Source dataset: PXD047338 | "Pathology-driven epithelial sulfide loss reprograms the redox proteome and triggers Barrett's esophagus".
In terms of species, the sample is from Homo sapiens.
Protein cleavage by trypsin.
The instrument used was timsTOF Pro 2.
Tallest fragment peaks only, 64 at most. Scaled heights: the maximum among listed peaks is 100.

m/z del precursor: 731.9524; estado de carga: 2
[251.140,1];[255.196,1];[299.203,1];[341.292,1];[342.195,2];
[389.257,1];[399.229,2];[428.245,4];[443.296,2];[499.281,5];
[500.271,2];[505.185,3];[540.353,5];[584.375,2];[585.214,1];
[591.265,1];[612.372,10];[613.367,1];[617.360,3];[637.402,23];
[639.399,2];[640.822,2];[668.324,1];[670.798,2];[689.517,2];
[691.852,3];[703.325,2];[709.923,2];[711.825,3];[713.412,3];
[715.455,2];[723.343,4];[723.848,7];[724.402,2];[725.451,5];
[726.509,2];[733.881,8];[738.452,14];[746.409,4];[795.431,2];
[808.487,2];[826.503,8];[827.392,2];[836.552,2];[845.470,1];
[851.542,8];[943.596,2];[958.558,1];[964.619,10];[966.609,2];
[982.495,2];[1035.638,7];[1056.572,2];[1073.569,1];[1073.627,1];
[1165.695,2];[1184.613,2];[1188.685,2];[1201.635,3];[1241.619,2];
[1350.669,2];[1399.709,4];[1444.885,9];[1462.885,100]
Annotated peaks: 443.296: y4; 540.353: y5 +P; 637.402: y6 +P; 738.452: y7 +T; 851.542: y8 +I; 964.619: y9 +I; 1035.638: y10 +A; 639.399: y12++ +LE; 299.203: b3 +GKL; 428.245: b4 +E; 499.281: b5 +A; 612.372: b6 +I; 725.451: b7 +I; 826.503: b8 +T; 1188.685: b12; 808.487: b8-H2O; 584.375: a6
Sequence: GKLEAIITPPPAKK
Conf.: high
Mods: none
Error: -1.1 ppm
Share of listed intensity explained: 34%
Source protein: Core histone macro-H2A.1 (MACROH2A1, O75367)
Location: 122-135
Species: Homo sapiens
Measured neutral mass: 1461.890 Da
Stretches of unproven order: G1-K2, P11-A12
Likely also present: NM(ox)QDLVEDLKNK, charge 2, m/z 731.86; its peaks: 617.360: y5; 845.470: y7; 958.558: y8; 1201.635: y10